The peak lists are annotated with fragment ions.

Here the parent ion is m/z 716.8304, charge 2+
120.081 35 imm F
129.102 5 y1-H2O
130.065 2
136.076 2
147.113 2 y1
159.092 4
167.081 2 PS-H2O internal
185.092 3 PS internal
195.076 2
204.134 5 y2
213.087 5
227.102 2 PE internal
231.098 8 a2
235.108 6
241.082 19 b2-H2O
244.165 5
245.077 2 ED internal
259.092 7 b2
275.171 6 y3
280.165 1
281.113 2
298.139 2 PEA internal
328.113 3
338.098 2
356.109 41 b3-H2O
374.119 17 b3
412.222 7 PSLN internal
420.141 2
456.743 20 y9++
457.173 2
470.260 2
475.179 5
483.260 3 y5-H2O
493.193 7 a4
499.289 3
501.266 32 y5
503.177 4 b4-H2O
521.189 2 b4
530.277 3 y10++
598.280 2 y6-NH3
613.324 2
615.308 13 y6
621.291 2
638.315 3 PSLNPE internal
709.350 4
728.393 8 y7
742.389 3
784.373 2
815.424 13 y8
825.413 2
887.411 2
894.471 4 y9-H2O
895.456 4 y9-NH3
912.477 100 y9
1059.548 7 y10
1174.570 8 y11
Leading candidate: EEDFPSLNPEAGK
Est. probability: 0.99
PTMs: none; Chemical formula: C62H93N15O24; Calculated monoisotopic mass: 1431.6518 Da; Explained intensity: 86%; Cleavages seen: 10 of 12; Protein: Vasculin-like protein 1 (GPBP1L1, Q9HC44); Species: Homo sapiens; Precursor neutral mass: 1431.646 Da; Stretches of unproven order: P9-E10

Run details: Organism(s): Homo sapiens. The fragmentation method was HCD.